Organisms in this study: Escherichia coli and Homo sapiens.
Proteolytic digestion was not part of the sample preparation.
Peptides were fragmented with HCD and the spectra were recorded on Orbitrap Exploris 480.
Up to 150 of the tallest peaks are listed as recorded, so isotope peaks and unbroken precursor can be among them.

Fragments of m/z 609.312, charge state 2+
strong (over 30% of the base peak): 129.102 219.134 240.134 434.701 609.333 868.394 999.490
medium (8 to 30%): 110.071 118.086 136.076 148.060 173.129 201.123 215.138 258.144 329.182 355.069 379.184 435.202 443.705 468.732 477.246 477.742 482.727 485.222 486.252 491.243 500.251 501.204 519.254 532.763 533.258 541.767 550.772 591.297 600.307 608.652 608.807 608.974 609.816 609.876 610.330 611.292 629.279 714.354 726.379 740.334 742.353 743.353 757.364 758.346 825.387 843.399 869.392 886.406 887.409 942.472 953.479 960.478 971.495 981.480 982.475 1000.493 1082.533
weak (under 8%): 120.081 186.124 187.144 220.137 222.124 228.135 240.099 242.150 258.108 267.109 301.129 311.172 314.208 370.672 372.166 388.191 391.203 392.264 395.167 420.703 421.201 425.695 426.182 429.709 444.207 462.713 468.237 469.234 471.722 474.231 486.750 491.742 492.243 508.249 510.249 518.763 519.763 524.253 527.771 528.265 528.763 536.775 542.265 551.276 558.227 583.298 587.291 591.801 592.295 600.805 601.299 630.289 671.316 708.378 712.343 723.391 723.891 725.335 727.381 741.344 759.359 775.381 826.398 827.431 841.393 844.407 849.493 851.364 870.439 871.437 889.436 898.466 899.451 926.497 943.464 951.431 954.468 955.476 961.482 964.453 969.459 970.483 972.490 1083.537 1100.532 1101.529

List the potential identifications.
EKAYHEQLTV, probability 0.99

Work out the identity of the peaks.
y2+: 219.134
b8+: 999.490
b2-H2O+: 240.134
b7-H2O+: 868.394
b7-H2O++: 434.701
b8-H2O+: 981.480
b7+: 886.406
H immonium: 110.071
b7++: 443.705
int LT: 215.138
y1+: 118.086
y8+: 960.478
b9-H2O++: 541.767
Y immonium: 136.076
b8-H2O+ iso1: 982.475
b7-H2O+ iso1: 869.392
b6-H2O+: 740.334
b8+ iso1: 1000.493
b6+: 758.346
b7-H2O++ iso1: 435.202
b8-H2O++: 491.243
a8+: 971.495
y2-H2O+: 201.123
y6+: 726.379
b9-H2O+: 1082.533
b7+ iso1: 887.409
b3+: 329.182
b5-H2O+: 611.292
b2+: 258.144
b9++: 550.772
b8++: 500.251
parent-H2O++: 600.307
y8-H2O+: 942.472
int AYH: 372.166
b9+: 1100.532
int EQ: 258.108
b9-H2O++ iso1: 542.265
b7++ iso1: 444.207
int HEQL: 508.249
b9-H2O+ iso1: 1083.537
int HE: 267.109
a8+ iso1: 972.490
int LT-CO: 187.144
int YHEQ: 558.227
b3-H2O+: 311.172
b8-H2O++ iso1: 491.742
b4-H2O+: 474.231
int HEQ: 395.167
int QL: 242.150
b6-H2O++: 370.672
parent-H2O++ iso1: 600.805
b9+ iso1: 1101.529
b8-H2O++ iso2: 492.243
y8+ iso1: 961.482
b9++ iso1: 551.276
y7+: 889.436
int EQ-H2O: 240.099
int YH: 301.129
y2+ iso1: 220.137
y6+ iso1: 727.381
y3-H2O+: 314.208

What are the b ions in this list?
b2, b3, b6, b7, b8 and b9.

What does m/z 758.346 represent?
m/z 758.346 is assigned as b6+, that is, the first 6 residues (EKAYHE), charge 1+.

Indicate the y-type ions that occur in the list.
y1, y2, y6, y7 and y8.